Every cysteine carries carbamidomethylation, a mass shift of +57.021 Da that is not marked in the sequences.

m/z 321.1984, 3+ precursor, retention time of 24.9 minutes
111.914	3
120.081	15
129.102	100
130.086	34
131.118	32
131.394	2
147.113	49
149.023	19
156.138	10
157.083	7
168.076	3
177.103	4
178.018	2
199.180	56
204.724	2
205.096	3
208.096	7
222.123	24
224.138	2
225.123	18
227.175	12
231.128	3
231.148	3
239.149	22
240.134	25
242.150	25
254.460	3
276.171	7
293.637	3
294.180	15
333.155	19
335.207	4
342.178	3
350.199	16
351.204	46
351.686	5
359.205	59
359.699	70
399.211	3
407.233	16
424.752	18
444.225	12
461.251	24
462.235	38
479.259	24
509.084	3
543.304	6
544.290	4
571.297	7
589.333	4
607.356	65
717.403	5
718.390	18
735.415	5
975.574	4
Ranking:
#1 ILQKQGFK | confident, 99%
Formula: C45H76N12O11
Theoretical neutral mass: 960.5757 Da
Mass error: -2.4 ppm
Intensity explained: 68%
Species: Homo sapiens
Observed mass: 960.573 Da
Stretches of unproven order: none
What each peak is:
111.914	3 "n/a"
120.081	15 "imm F"
129.102	100 "y1-H2O"
130.086	34 "y1-NH3"
131.118	32 "n/a"
131.394	2 "n/a"
147.113	49 "y1"
149.023	19 "n/a"
156.138	10 "n/a"
157.083	7 "n/a"
168.076	3 "n/a"
177.103	4 "GF-CO internal"
178.018	2 "n/a"
199.180	56 "a2"
204.724	2 "n/a"
205.096	3 "GF internal"
208.096	7 "n/a"
222.123	24 "n/a"
224.138	2 "n/a"
225.123	18 "n/a"
227.175	12 "b2"
231.128	3 "n/a"
231.148	3 "n/a"
239.149	22 "n/a"
240.134	25 "y4²⁺"
242.150	25 "LQ internal"
254.460	3 "n/a"
276.171	7 "y2-H2O"
293.637	3 "n/a"
294.180	15 "y2"
333.155	19 "QGF internal"
335.207	4 "n/a"
342.178	3 "n/a"
350.199	16 "n/a"
351.204	46 "y3"
351.686	5 "n/a"
359.205	59 "n/a"
359.699	70 "y6-NH3²⁺"
399.211	3 "n/a"
407.233	16 "n/a"
424.752	18 "y7²⁺"
444.225	12 "n/a"
461.251	24 "y4-H2O"
462.235	38 "y4-NH3"
479.259	24 "y4"
509.084	3 "n/a"
543.304	6 "n/a"
544.290	4 "n/a"
571.297	7 "n/a"
589.333	4 "n/a"
607.356	65 "y5"
717.403	5 "n/a"
718.390	18 "y6-NH3"
735.415	5 "y6"
975.574	4 "n/a"

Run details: Source species: Homo sapiens. Protease: trypsin. The fragments were produced by HCD.